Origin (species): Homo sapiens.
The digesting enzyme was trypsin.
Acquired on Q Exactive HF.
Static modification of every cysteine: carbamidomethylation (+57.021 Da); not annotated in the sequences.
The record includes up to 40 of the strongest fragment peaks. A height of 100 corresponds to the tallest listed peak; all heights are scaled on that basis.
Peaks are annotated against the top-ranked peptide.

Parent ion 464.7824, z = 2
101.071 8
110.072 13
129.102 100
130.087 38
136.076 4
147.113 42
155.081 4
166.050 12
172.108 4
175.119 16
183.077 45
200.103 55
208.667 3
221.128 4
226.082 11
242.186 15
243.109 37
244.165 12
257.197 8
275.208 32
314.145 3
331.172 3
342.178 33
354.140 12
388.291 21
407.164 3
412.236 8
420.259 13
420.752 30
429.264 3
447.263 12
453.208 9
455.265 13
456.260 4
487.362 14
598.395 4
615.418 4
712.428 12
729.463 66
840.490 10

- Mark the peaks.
  - 147.113: y1
- 275.208: y2
- 388.291: y3
- 487.362: y4
- 615.418: y5
- 729.463: y6
- 429.264: y7²⁺
- 200.103: b2
- 314.145: b3
- 129.102: y1-H2O
- 130.087: y1-NH3
- 257.197: y2-H2O
- 598.395: y5-NH3
- 712.428: y6-NH3
- 840.490: y7-NH3
- 420.752: y7-NH3²⁺
- 183.077: b2-NH3
- 172.108: a2
- 242.186: int. LK
- 243.109: int. QN
- 342.178: int. NQV
- 101.071: imm. Q

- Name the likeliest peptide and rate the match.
  1. AQNQVLKK [99%]

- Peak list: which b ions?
  b2 and b3.

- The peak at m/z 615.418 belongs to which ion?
  Identity of m/z 615.418: y5 - the last 5 residues (QVLKK), charge 1+.